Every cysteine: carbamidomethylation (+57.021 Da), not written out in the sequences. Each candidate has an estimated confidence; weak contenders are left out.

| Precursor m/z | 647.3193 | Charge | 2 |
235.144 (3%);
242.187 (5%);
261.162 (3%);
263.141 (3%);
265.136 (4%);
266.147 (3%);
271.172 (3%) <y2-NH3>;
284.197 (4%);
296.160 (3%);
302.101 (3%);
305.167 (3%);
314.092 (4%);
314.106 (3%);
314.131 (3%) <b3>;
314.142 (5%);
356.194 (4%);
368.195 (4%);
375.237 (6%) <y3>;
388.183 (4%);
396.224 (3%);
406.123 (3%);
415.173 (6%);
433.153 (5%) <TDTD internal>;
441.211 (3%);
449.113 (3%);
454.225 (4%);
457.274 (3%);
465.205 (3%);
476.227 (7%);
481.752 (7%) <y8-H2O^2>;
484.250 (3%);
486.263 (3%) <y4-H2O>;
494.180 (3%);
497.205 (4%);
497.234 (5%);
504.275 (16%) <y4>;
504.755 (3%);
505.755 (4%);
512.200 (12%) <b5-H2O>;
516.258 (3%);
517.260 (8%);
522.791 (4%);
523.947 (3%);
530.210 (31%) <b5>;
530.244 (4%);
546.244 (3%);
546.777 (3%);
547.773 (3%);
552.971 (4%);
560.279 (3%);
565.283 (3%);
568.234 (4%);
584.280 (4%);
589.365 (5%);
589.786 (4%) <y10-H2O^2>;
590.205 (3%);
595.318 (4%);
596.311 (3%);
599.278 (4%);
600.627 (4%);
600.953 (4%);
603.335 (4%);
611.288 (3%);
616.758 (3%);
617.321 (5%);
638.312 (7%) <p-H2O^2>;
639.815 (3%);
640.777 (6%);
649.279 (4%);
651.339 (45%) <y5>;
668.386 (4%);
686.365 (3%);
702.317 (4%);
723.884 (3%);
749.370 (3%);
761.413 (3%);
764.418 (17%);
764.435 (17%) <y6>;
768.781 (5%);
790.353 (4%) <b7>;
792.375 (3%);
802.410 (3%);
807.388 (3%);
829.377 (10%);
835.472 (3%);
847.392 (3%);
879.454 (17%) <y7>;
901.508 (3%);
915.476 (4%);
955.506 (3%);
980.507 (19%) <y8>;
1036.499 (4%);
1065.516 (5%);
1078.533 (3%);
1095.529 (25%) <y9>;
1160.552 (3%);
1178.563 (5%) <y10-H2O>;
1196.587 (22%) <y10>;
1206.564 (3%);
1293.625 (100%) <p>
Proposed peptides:
1. PTDTDIFESLR [99%]
Elemental formula: C56H88N14O21
Precursor error: -0.6 ppm
Explained intensity: 53%
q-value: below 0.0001
Source protein: PadR-family transcriptional regulator (CCNA_03064, A0A0H3CBB0)
Residues: 2-12
Order taken from the database: S9-R11

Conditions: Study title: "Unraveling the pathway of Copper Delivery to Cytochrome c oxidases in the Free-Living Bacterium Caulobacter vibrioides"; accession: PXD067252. Biological source: Caulobacter vibrioides NA1000. Sample conditions: strain: NA1000; material: whole cells. Enzyme used for proteolysis: trypsin. Data acquired on timsTOF Pro.